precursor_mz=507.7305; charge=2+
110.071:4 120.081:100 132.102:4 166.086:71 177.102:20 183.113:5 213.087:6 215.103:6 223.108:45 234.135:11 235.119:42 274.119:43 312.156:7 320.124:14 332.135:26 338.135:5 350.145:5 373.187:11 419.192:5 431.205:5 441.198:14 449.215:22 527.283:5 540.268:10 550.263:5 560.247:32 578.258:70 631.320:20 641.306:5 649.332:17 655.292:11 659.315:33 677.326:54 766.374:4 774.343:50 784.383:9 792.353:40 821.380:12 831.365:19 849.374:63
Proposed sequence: HPDVEVDGF (99%)
Formula: C45H63N11O16; Theoretical neutral mass: 1013.4454 Da; Mass error: +1.0 ppm; Taxon: Homo sapiens
Fragment annotation:
110.07	imm H
120.08	imm F
166.09	y1
213.09	PD internal
215.10	DV internal
223.11	y2
235.12	b2
312.16	PDV internal
320.12	y3-H2O
332.14	b3-H2O
338.14	y3
350.15	b3
419.19	y4-H2O
431.21	b4-H2O
441.20	PDVE internal
449.22	b4
540.27	PDVEV internal
550.26	a5
560.25	b5-H2O
578.26	b5
649.33	a6
655.29	PDVEVD internal
659.32	b6-H2O
677.33	b6
774.34	b7-H2O
792.35	b7
821.38	a8
831.37	b8-H2O
849.37	b8

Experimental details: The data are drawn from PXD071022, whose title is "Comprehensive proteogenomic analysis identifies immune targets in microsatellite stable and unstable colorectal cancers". This one is from Homo sapiens. Sample details: material: primary tumor tissue (rectum); clinical group: rectum adenocarcinoma; extract: HLA class I peptides (W6/32 immunoprecipitation). Digestion enzyme: none used. Instrument of acquisition: Orbitrap Ascend.